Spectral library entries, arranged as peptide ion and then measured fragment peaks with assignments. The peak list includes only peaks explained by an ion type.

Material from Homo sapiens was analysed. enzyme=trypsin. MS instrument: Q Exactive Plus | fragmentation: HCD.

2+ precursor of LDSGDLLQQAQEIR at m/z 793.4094
1098.614, 14 [y9] / 986.549, 83 [y8 M+1] / 985.539, 77 [y8] / 872.459, 100 [y7] / 855.437, 17 [y7-NH3] / 744.398, 77 [y6] /
616.341, 62 [y5] / 601.284, 35 [b6] / 583.273, 13 [b6-H2O] / 545.302, 16 [y4] / 488.197, 52 [b5] / 470.191, 28 [b5-H2O] /
417.246, 18 [y3] / 375.114, 17 [DSGD internal] / 373.171, 40 [b4] / 288.203, 35 [y2] / 260.088, 32 [DSG internal] / 229.118, 53 [b2] /
201.123, 46 [a2] / 175.118, 80 [y1]
Confidence: very strong, 99%

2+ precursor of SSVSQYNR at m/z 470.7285
766.384, 12 [y6] / 667.316, 55 [y5] / 580.286, 10 [y4] / 452.223, 12 [y3] / 274.139, 2 [b3] / 256.129, 20 [b3-H2O] /
187.108, 11 [SV internal] / 175.119, 23 [y1] / 175.071, 15 [b2] / 159.113, 16 [SV-CO internal] / 158.093, 2 [y1-NH3] / 147.077, 18 [a2] /
136.076, 3 [Imm-Y] / 101.072, 7 [Imm-Q] / 84.045, 9 [Imm-Q-NH3] / 72.081, 100 [Imm-V]
Confidence: very strong, 99%

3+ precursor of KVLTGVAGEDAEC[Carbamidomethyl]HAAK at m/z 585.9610
1158.485, 7 [y11] / 1087.452, 14 [y10] / 901.387, 6 [y8] / 786.368, 5 [y7] / 715.321, 6 [y6] / 598.393, 13 [b6] /
426.247, 4 [y4] / 289.188, 6 [y3] / 258.108, 8 [AGE internal] / 228.171, 4 [b2] / 218.149, 5 [y2] / 147.113, 15 [y1] /
130.086, 8 [y1-NH3] / 129.102, 100 [y1-H2O]
Confidence: very strong, 99%

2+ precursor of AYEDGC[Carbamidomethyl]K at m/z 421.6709
771.299, 7 [y6] / 608.234, 45 [y5] / 590.223, 15 [y5-H2O] / 479.191, 20 [y4] / 386.154, 2 [y6^2] / 364.165, 24 [y3] /
307.144, 6 [y2] / 293.112, 4 [YE internal] / 265.118, 5 [YE-CO internal] / 235.107, 17 [b2] / 218.059, 2 [GC[Carbamidomethyl] internal] / 207.112, 100 [a2] /
147.113, 18 [y1] / 136.075, 96 [Imm-Y] / 133.043, 5 [Imm-C(cam)] / 130.086, 7 [y1-NH3] / 129.102, 25 [y1-H2O] / 102.055, 8 [Imm-E] /
101.108, 1 [Imm-K] / 84.081, 18 [Imm-K-NH3] / 84.045, 7 [Imm-E-H2O]
Confidence: very strong, 99%